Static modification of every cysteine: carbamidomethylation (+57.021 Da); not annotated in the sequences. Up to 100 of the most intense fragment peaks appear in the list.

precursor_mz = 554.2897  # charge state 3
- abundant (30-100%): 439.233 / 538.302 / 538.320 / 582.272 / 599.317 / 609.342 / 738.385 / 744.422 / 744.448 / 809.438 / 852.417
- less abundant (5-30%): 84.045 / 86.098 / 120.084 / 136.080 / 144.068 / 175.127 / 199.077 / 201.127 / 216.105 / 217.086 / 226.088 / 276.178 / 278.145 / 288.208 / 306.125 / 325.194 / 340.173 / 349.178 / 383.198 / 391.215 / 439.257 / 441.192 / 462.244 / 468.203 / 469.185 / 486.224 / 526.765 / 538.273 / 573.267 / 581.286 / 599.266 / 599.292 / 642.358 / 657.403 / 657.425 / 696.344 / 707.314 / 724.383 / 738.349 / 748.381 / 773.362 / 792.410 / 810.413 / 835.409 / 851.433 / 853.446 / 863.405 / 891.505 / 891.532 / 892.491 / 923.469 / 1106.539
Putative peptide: QGHYLPLNEAVYTR
Estimated confidence: 0.99
Monoisotopic mass: 1659.8369 Da; Precursor mass error: +6.2 ppm; Explained intensity: 47%; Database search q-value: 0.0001; Taxon: Homo sapiens
Annotated peaks:
immonium E-H2O 84.045
immonium L/I 86.098
b3-NH3 306.125
y3 439.233
b8++ 462.244
b4-H2O 468.203
b4-NH3 469.185
b9++ 526.765
y4 538.302
b5-H2O 581.286
b5-NH3 582.272
b5 599.292
y5 609.342
b6 696.344
y6 738.385
b7-NH3 792.410
b7 809.438
y7-NH3 835.409
y7 852.417
b8 923.469
b10-NH3 1106.539

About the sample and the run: The analysed material came from Homo sapiens. Proteolysis was carried out with trypsin. The measurements were made on TripleTOF 5600.